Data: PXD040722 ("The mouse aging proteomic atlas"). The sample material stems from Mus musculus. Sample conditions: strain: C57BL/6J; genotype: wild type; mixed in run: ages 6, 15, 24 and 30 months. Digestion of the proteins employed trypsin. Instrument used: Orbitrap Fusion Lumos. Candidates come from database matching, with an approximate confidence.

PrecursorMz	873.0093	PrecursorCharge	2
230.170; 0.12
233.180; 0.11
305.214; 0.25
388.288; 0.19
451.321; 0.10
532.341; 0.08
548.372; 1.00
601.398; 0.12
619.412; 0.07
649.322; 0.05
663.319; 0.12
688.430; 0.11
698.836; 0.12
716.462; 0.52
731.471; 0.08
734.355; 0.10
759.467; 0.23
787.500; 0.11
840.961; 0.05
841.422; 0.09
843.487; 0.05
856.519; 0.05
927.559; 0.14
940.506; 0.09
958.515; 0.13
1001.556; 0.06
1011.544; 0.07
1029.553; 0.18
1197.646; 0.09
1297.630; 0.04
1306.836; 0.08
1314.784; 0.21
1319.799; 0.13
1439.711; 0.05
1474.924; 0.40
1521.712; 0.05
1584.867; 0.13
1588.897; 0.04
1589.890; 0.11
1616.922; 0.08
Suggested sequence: (+42.01)-PDPSK(+304.21)SAPAPK(+304.21)
Est. probability: 0.99
Chemical formula: C66[13C]14H131N15[15N]4O23
Backbone bonds with an ion: 6 of 10
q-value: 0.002
Source protein: Histone H2B type 3-B (H2bc26, Q8CGP0)
Residues: 2-12
Organism: Mus musculus
Measured neutral mass: 1744.004 Da
Fragment matches:
- cleaved tag, 305.214
- y1, 451.321
- y2, 548.372
- y3-H2O, 601.398
- y3, 619.412
- y8-H2O^2+, 688.430
- y4, 716.462
- y5, 787.500
- y6-H2O, 856.519
- b6-H2O, 940.506
- b6, 958.515
- a7, 1001.556
- b7-H2O, 1011.544
- b7, 1029.553
- b9, 1197.646
- y7, 1306.836